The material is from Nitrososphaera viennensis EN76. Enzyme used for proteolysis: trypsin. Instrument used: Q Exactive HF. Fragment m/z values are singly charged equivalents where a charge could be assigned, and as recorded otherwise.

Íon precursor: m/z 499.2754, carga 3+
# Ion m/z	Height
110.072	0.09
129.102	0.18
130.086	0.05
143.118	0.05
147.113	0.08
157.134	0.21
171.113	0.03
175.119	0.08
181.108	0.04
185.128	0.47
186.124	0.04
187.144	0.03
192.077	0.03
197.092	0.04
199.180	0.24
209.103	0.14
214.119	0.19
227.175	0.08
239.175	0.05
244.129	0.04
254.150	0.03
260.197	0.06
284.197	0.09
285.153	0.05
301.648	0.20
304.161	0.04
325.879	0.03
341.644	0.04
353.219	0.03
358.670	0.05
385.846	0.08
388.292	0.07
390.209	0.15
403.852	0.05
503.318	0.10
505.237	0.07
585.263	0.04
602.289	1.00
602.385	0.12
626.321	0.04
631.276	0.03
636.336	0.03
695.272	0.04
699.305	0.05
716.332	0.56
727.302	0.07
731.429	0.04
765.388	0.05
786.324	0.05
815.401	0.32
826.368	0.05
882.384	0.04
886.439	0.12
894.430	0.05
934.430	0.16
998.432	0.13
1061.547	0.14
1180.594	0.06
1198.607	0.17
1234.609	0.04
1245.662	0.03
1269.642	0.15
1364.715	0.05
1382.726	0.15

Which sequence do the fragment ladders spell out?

Precursor m/z 499.2754, charge 3+, neutral mass 1494.804 Da.

y series | from C-terminus | start H2O + H+ (19.018):
y1 147.113: +128.095 = K
y2 260.197: +113.084 = L/I
y3 388.292: +128.095 = K
y4 503.318: +115.026 = D
y5 602.385: +99.067 = V
y6 731.429: +129.044 = E
y? 1061.547: +330.118 = an open gap
y? 1198.607: +137.060 = H
y? 1269.642: +71.035 = A
y? 1382.726: +113.084 = L/I
Subtract the last y ion from the whole peptide (MH+): 113.09 = L/I

The b series is read from the N-terminus and starts from a proton (1.007):
b2 227.175: +226.168 = a gap consistent with L/I + L/I
b? 765.388: +538.213 = an open gap
b? 894.430: +129.042 = E

Combined: LLAH(330.118 Da)EVDKLK. These steps give only the mass of each gap. L = Leu or Ile.

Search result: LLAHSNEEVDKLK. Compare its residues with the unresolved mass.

330.118 = SNE (calculated 330.118)
Whole peptide: calculated 1494.804 Da, measured 1494.804.

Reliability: 0.99
What each peak is: 147.113 y1, 260.197 y2, 388.292 y3, 503.318 y4, 602.385 y5, 731.429 y6, 1061.547 y9, 1198.607 y10, 1269.642 y11, 1382.726 y12, 227.175 b2, 765.388 b7, 894.430 b8, 129.102 y1-H2O, 130.086 y1-NH3, 1180.594 y10-H2O, 626.321 y11-H2O(2+), 1364.715 y12-H2O, 199.180 a2, 110.072 imm. H